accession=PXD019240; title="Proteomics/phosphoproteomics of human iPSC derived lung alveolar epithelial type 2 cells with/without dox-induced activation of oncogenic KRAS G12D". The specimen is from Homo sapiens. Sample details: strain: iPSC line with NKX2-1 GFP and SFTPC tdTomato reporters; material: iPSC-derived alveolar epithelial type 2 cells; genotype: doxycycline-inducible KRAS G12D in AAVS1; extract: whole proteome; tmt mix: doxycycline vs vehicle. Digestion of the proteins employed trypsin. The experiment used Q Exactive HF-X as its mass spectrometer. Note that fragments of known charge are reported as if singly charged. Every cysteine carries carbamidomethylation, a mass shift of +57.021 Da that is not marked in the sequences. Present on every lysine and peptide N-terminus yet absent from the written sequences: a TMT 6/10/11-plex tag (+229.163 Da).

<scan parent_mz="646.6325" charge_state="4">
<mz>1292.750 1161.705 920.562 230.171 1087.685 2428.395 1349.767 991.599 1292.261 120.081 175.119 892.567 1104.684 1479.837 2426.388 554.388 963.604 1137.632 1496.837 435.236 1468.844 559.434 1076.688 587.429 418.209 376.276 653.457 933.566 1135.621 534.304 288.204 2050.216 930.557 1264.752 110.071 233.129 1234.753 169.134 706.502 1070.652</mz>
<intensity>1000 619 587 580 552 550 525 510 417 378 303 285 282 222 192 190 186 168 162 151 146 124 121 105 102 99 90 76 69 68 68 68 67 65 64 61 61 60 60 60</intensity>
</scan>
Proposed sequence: KFGEAIGMGFPVKVPYR, probability 0.99
Mods: only the fixed ones | Mass error: -0.3 ppm | Backbone bonds with an ion: 11 of 16 | Protein's organism: Homo sapiens | Measured neutral mass: 2582.501 Da | Stretches of unproven order: F2-E4, P11-K13, P15-Y16
Assigned peaks: 120.081 is Imm-F | 175.119 is y1 | 230.171 is whole tag | 418.209 is y3-NH3 | 435.236 is y3 | 534.304 is y4 | 554.388 is internal PVK | 559.434 is a1 | 587.429 is b1 | 653.457 is internal PVKV | 706.502 is a2 | 892.567 is a4 | 920.562 is b4 | 963.604 is a5 | 991.599 is b5 | 1070.652 is y7-NH3 | 1076.688 is a6 | 1087.685 is y7 | 1104.684 is b6 | 1161.705 is b7 | 1234.753 is y8 | 1264.752 is a8 | 1292.261 is parent 2+ | 1292.750 is b8 | 1349.767 is b9 | 1468.844 is a10 | 1479.837 is y11 | 1496.837 is b10 | 2050.216 is b13